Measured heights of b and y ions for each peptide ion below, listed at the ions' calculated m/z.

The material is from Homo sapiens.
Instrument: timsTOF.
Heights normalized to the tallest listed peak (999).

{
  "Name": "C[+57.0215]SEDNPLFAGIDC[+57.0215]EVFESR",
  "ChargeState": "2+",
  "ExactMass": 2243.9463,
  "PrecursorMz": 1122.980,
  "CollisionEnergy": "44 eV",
  "mz_array": [1639.78, 1608.63, 1542.73, 1429.64, 1319.56, 1282.57, 1211.54, 1204.53, 1154.51, 1041.43, 1034.42, 963.39, 926.40, 816.32, 703.24, 637.33, 606.18, 538.26, 492.14, 391.19, 262.15],
  "intensity_array": [261, 543, 253, 507, 572, 434, 376, 485, 282, 485, 941, 319, 680, 492, 586, 384, 572, 854, 753, 261, 999],
  "annotation": ["y14", "b14", "y13", "y12", "b12", "y11", "y10", "b11", "y9", "y8", "b9", "b8", "y7", "b7", "b6", "y5", "b5", "y4", "b4", "y3", "y2"]
}

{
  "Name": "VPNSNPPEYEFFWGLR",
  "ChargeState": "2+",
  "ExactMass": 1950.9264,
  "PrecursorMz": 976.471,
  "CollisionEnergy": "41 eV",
  "mz_array": [1554.74, 1440.69, 1421.64, 1343.64, 1127.50, 1117.55, 954.48, 825.44, 609.30, 531.30, 512.25, 398.20, 311.17, 288.20],
  "intensity_array": [422, 335, 527, 310, 310, 453, 310, 372, 267, 205, 782, 453, 490, 999],
  "annotation": ["y12", "y11", "b12", "y10", "b10", "y8", "y7", "y6", "b6", "y4", "b5", "b4", "b3", "y2"]
}

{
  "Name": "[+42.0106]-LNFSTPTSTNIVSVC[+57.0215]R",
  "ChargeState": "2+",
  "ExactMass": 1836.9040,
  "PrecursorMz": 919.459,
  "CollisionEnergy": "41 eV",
  "mz_array": [1568.77, 1421.71, 1404.70, 1334.67, 1317.67, 1233.63, 1218.60, 1035.53, 991.47, 948.49, 847.45, 803.39, 733.40, 702.35, 620.32, 605.29, 521.25, 504.25, 434.22, 417.21, 335.15, 270.14],
  "intensity_array": [225, 384, 463, 331, 556, 999, 549, 410, 344, 655, 423, 377, 430, 867, 457, 304, 913, 470, 331, 344, 232, 628],
  "annotation": ["y14", "y13", "b13", "y12", "b12", "y11", "b11", "y9", "b9", "y8", "y7", "b7", "y6", "b6", "y5", "b5", "y4", "b4", "y3", "b3", "y2", "b2"]
}

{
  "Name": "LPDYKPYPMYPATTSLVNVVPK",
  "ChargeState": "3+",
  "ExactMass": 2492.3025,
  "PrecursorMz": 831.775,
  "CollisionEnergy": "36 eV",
  "mz_array": [1436.69, 1388.78, 1268.60, 1225.72, 1142.09, 1128.66, 1125.58, 1105.54, 1084.58, 1076.05, 1057.63, 974.50, 969.49, 956.58, 939.00, 919.96, 877.45, 863.41, 855.53, 819.90, 808.94, 769.37, 768.50, 718.85, 714.38, 694.89, 683.33, 655.41, 634.80, 617.33, 613.36, 556.35, 553.27, 487.75, 442.30, 343.23, 326.17, 244.17],
  "intensity_array": [116, 114, 169, 79, 211, 82, 270, 122, 344, 137, 172, 180, 320, 122, 256, 462, 227, 188, 304, 320, 130, 288, 177, 272, 85, 616, 431, 243, 965, 198, 999, 137, 180, 404, 108, 177, 198, 259],
  "annotation": ["b12", "y13", "b10", "y12", "y20²⁺", "y11", "b20²⁺", "b9", "y19²⁺", "b19²⁺", "y10", "b8", "b17²⁺", "y9", "y17²⁺", "b16²⁺", "b7", "b15²⁺", "y8", "b14²⁺", "y15²⁺", "b13²⁺", "y7", "b12²⁺", "b6", "y13²⁺", "b11²⁺", "y6", "b10²⁺", "b5", "y12²⁺", "y5", "b9²⁺", "b8²⁺", "y4", "y3", "b3", "y2"]
}

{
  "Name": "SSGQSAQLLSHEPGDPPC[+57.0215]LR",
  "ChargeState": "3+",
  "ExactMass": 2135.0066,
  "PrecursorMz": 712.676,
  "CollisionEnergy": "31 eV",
  "mz_array": [1322.63, 1264.57, 1225.58, 1040.48, 981.48, 981.45, 952.97, 911.44, 888.94, 872.45, 845.42, 814.39, 809.90, 759.36, 757.37, 747.84, 745.87, 690.33, 689.33, 646.28, 642.34, 632.79, 613.29, 589.27, 548.77, 545.29, 520.75, 518.22, 456.22, 447.18, 360.15, 321.67],
  "intensity_array": [114, 228, 189, 389, 606, 169, 201, 385, 999, 169, 397, 468, 307, 185, 236, 271, 460, 263, 256, 433, 716, 303, 244, 413, 319, 440, 484, 649, 500, 244, 673, 728],
  "annotation": ["b13", "y11", "b12", "y9", "y18²⁺", "b19²⁺", "y17²⁺", "y8", "y16²⁺", "b9", "y15²⁺", "y7", "y14²⁺", "b8", "y6", "b15²⁺", "y13²⁺", "b14²⁺", "y12²⁺", "b7", "y5", "y11²⁺", "b12²⁺", "y10²⁺", "b11²⁺", "y4", "y9²⁺", "b6", "y8²⁺", "b5", "b4", "y5²⁺"]
}

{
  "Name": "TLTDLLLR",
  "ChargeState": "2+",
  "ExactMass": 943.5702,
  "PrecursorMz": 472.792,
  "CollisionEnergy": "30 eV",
  "mz_array": [843.53, 730.45, 629.40, 514.37, 431.21, 401.29, 288.20, 215.14],
  "intensity_array": [82, 999, 123, 221, 166, 214, 147, 128],
  "annotation": ["y7", "y6", "y5", "y4", "b4", "y3", "y2", "b2"]
}

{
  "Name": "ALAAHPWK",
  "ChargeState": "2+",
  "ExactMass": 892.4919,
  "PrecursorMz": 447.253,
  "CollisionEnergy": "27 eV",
  "mz_array": [822.46, 747.39, 709.38, 638.34, 567.30, 561.31, 464.26, 430.24, 333.19, 256.17, 185.13],
  "intensity_array": [158, 183, 999, 178, 256, 82, 244, 652, 297, 244, 109],
  "annotation": ["y7", "b7", "y6", "y5", "y4", "b6", "b5", "y3", "y2", "b3", "b2"]
}

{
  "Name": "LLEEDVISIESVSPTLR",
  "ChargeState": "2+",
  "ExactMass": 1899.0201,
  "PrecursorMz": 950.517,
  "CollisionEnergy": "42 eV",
  "mz_array": [1415.77, 1414.73, 1201.68, 1141.60, 1088.59, 1012.56, 1001.56, 899.47, 888.48, 812.44, 759.44, 699.36, 672.40, 600.29, 573.34, 486.30, 485.26, 356.22, 288.20],
  "intensity_array": [71, 161, 177, 82, 310, 112, 56, 138, 230, 174, 166, 999, 116, 140, 355, 301, 127, 116, 97],
  "annotation": ["y13", "b13", "y11", "b10", "y10", "b9", "y9", "b8", "y8", "b7", "y7", "b6", "y6", "b5", "y5", "y4", "b4", "b3", "y2"]
}

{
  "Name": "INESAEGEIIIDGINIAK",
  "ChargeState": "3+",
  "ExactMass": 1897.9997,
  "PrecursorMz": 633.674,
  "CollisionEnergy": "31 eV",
  "mz_array": [1056.52, 956.58, 843.49, 730.41, 615.38],
  "intensity_array": [850, 337, 525, 999, 467],
  "annotation": ["b10", "y9", "y8", "y7", "y6"]
}

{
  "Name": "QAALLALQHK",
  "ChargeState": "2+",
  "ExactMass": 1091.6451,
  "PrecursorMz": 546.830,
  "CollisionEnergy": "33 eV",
  "mz_array": [964.59, 946.55, 893.56, 822.52, 709.44, 596.35, 525.31, 497.31, 412.23, 384.22, 284.17, 271.14],
  "intensity_array": [151, 237, 676, 585, 467, 590, 999, 119, 311, 503, 266, 581],
  "annotation": ["y9", "b9", "y8", "y7", "y6", "y5", "y4", "b5", "y3", "b4", "y2", "b3"]
}

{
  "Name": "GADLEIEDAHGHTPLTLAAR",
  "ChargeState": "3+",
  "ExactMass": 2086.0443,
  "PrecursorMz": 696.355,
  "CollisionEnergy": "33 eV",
  "mz_array": [1036.59, 980.00, 922.49, 921.46, 865.94, 842.51, 801.42, 744.88, 741.46, 680.36, 623.28, 622.85, 599.30, 587.33, 531.32, 486.22, 371.23, 357.18],
  "intensity_array": [235, 284, 333, 774, 377, 245, 999, 749, 171, 500, 480, 602, 191, 421, 421, 455, 152, 588],
  "annotation": ["y10", "y18²⁺", "y17²⁺", "b18²⁺", "y16²⁺", "y8", "y15²⁺", "y14²⁺", "y7", "y13²⁺", "b12²⁺", "y12²⁺", "b6", "y11²⁺", "y5", "b5", "y7²⁺", "b4"]
}

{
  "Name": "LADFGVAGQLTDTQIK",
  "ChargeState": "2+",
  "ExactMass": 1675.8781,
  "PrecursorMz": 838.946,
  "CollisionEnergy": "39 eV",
  "mz_array": [1530.78, 1492.76, 1417.70, 1377.74, 1230.67, 1188.59, 1173.65, 1074.58, 1073.56, 1003.54, 972.51, 946.52, 859.43, 818.46, 731.37, 705.38, 674.35, 604.33, 603.31, 504.25, 489.30, 447.22, 388.26, 300.16, 260.20],
  "intensity_array": [182, 107, 136, 292, 487, 208, 302, 954, 156, 564, 246, 272, 305, 328, 182, 571, 999, 419, 487, 318, 298, 240, 578, 243, 292],
  "annotation": ["b15", "y14", "b14", "y13", "y12", "b12", "y11", "y10", "b11", "y9", "b10", "y8", "b9", "y7", "b8", "y6", "b7", "y5", "b6", "b5", "y4", "b4", "y3", "b3", "y2"]
}

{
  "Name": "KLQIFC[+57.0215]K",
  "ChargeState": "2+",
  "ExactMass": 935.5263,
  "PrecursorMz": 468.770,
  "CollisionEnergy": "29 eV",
  "mz_array": [808.44, 790.43, 695.35, 630.40, 567.30, 483.33, 454.21, 370.24, 307.14, 242.19],
  "intensity_array": [999, 188, 571, 116, 113, 229, 517, 175, 130, 188],
  "annotation": ["y6", "b6", "y5", "b5", "y4", "b4", "y3", "b3", "y2", "b2"]
}

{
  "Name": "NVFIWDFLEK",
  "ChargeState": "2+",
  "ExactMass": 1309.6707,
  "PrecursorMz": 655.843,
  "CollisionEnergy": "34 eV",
  "mz_array": [1097.57, 950.50, 837.41, 651.33, 536.31, 474.27, 389.24, 361.19, 276.16],
  "intensity_array": [642, 379, 340, 412, 395, 423, 999, 307, 434],
  "annotation": ["y8", "y7", "y6", "y5", "y4", "b4", "y3", "b3", "y2"]
}